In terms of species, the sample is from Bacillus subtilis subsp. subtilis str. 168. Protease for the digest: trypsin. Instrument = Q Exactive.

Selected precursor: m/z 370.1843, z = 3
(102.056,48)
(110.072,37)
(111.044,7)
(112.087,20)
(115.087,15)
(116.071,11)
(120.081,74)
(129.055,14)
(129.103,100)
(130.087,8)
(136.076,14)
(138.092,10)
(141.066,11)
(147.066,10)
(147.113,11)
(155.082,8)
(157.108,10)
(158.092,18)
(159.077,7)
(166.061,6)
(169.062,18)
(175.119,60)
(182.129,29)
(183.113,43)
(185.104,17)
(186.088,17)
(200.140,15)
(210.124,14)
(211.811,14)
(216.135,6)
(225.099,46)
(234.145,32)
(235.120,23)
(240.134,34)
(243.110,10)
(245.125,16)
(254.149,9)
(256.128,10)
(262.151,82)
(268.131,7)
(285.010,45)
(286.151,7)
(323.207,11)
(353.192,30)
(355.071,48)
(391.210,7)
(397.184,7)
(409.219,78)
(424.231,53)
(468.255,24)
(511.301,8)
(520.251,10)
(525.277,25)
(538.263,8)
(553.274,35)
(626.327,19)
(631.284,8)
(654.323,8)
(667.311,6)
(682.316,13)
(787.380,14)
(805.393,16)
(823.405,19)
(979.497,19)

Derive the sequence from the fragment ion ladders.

The precursor at m/z 370.1843 with charge 3+ has a neutral mass of 1107.531 Da.

y ladder, starting at 19.018 for water plus a proton, read from the C-terminus:
y1 175.119: +156.101 = R
y2 262.151: +87.032 = S
y3 409.219: +147.068 = F
y4 538.263: +129.044 = E
y5 667.311: +129.048 = E
y6 823.405: +156.094 = R
y 979.497: +156.092 = a gap consistent with R, or G + V
Remaining mass between the last y ion and MH+: 129.04 = E

So far the sequence reads E[gap 156.092]REEFSR, with masses in place of the unread parts.

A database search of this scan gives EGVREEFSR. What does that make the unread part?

156.092 Da is GV, whose residues add up to 156.090.
Whole peptide: calculated 1107.531 Da, measured 1107.531.

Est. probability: 99%
Peak identities:
- y2+, 262.151
- y3+, 409.219
- F immonium, 120.081
- y1+, 175.119
- b4-H2O+, 424.231
- a1+, 102.056
- b5-H2O+, 553.274
- R-NH3 immonium, 112.087
- y6+, 823.405
- y8+, 979.497
- y1-NH3+, 158.092
- b2-H2O+, 169.062
- y6-H2O+, 805.393
- y2-NH3+, 245.125
- b6-H2O+, 682.316
- y4-H2O+, 520.251
- y1-H2O+, 157.108
- y4+, 538.263
- int RE, 286.151
- a2+, 159.077
- y3-H2O+, 391.210
- b3-H2O+, 268.131
- y5+, 667.311